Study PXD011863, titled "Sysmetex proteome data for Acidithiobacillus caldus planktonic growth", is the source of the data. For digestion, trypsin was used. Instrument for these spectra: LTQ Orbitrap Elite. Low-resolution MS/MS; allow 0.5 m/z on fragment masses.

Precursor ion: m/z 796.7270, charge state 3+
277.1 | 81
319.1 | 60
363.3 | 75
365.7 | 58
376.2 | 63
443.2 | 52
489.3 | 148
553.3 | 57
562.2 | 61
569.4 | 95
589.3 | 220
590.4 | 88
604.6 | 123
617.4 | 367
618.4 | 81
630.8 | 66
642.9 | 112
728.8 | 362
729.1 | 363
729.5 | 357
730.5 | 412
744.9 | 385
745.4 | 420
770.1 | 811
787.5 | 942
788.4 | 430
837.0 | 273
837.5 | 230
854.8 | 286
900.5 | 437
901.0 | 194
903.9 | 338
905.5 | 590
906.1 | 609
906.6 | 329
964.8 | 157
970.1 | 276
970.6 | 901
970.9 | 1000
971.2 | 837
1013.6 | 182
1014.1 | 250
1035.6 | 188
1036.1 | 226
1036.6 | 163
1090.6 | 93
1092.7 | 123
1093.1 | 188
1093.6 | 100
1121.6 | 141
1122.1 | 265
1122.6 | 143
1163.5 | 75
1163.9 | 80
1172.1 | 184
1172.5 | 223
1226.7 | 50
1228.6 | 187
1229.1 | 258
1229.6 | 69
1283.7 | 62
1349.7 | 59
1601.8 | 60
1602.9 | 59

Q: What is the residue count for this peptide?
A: 21 residues long.

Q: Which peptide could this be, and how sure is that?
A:
1. GFNMEHFGAIREVIPTPETDK (confidence 0.99)

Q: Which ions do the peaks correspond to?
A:
b(3)+: 319.1
y(3)+: 363.3
b(5)-NH3+: 562.2
y(5)+: 589.3
y(5)+ M+1: 590.4
b(11)++: 630.8
y(11)++: 642.9
y(19)+++: 729.1
b(13)++: 744.9
y(7)+: 787.5
y(7)+ M+1: 788.4
y(15)++: 837.0
y(8)+ or b(16)++: 900.5
y(16)++: 905.5
y(17)++: 970.1
b(18)++: 1013.6
y(18)++: 1035.6
y(19)++: 1092.7
b(20)++: 1121.6
b(14)+: 1601.8
b(14)+ M+1: 1602.9

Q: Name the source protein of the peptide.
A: Thioredoxin-like fold domain-containing protein (BAE27_02920, A0A1E7YPZ8), residues 124 to 144; the same sequence is also encoded elsewhere (other genes: 1).

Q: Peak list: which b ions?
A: b3, b11, b13, b14, b18 and b20.

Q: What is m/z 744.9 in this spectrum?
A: mz=744.9; ion=b(13)++; description=the first 13 residues (GFNMEHFGAIREV), charge 2+

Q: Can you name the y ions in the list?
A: y3, y5, y7, y11, y15, y16, y17, y18 and y19.